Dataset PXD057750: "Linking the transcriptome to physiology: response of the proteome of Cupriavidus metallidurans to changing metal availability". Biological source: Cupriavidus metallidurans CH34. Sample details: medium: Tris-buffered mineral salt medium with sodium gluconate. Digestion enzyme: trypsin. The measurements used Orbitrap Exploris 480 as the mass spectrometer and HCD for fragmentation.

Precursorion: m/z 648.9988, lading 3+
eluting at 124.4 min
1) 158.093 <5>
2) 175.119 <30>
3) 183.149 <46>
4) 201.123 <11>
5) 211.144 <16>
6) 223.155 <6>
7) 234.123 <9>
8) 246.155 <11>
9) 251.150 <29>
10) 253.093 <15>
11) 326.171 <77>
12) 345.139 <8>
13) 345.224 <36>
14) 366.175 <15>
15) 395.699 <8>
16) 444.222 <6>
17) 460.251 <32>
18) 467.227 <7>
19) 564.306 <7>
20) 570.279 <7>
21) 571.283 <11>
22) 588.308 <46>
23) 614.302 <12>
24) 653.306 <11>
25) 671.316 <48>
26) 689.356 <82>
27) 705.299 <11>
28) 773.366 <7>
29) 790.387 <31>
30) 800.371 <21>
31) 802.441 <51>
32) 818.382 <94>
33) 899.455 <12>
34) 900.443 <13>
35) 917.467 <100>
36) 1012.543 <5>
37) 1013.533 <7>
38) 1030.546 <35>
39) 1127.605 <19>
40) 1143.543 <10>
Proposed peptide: LHDTFGFPLDLTQDVAR - firm, 99%
Matched intensity: 93%
Species: Cupriavidus metallidurans
Stretches of unproven order: L1-H2, F5-G6
Matched peaks:
mz,ion
158.093,y_1-NH3
175.119,y_1
183.149,int PL-CO
211.144,int PL
223.155,a_2
246.155,y_2
251.150,b_2
253.093,int HD
326.171,int PLD
345.139,int TQD
345.224,y_3
366.175,b_3
460.251,y_4
467.227,b_4
564.306,y_10(2+)
571.283,y_5-NH3
588.308,y_5
653.306,b_6-H2O
671.316,b_6
689.356,y_6
790.387,a_7
800.371,b_7-H2O
802.441,y_7
818.382,b_7
899.455,y_8-H2O
900.443,y_8-NH3
917.467,y_8
1012.543,y_9-H2O
1013.533,y_9-NH3
1030.546,y_9
1127.605,y_10
1143.543,b_10